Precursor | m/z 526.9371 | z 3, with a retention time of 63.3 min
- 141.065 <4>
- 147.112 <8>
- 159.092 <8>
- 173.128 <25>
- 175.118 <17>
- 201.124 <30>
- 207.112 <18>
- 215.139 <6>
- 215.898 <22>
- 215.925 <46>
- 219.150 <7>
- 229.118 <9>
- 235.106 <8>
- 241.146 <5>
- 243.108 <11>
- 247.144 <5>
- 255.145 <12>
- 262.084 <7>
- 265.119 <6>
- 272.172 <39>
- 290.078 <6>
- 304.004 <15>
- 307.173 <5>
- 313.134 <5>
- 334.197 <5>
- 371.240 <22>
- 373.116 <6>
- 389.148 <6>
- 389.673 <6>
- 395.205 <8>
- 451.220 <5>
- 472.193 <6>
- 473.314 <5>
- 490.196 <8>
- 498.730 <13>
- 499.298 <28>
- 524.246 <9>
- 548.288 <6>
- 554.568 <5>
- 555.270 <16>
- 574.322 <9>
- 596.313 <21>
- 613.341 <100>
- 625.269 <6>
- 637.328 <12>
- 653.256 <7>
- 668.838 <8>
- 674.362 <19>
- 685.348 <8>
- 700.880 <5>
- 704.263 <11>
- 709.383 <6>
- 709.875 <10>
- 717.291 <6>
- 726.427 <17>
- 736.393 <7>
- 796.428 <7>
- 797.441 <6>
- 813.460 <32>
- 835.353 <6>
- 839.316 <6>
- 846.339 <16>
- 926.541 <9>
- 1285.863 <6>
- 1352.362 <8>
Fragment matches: 175.118 -> y1 | 272.172 -> y2 | 371.240 -> y3 | 499.298 -> y4 | 613.341 -> y5 | 307.173 -> y5++ | 726.427 -> y6 | 813.460 -> y7 | 926.541 -> y8 | 229.118 -> b2 | 389.148 -> b3 | 490.196 -> b4 | 653.256 -> b5 | 255.145 -> y2-NH3 | 596.313 -> y5-NH3 | 796.428 -> y7-NH3 | 201.124 -> a2 | 625.269 -> a5 | 243.108 -> internal NQ | 262.084 -> internal C(cam)T | 265.119 -> internal TY | 290.078 -> internal EC(cam)
Candidate sequences:
1. VEC(cam)TYISINQVPR	near certain, 99%
Mods: carbamidomethylation on C3; Matched intensity: 49%; Species: Bos taurus; Order not shown by the fragments: V1-E2

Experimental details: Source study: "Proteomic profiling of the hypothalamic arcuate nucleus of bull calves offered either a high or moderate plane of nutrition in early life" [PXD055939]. The sample was sourced from Bos taurus. Tissue homogenised with beads, protein extracted and digested with the PreOmics iST kit; peptides in 3% acetonitrile/0.1% formic acid analysed by label-free nanoLC-MS/MS on an M-Class UPLC coupled to a Q Exactive HF-X; MaxQuant/Andromeda search. Sample details: material: hypothalamic arcuate nucleus. Digestion was done with trypsin. For these spectra the fragmentation method was HCD.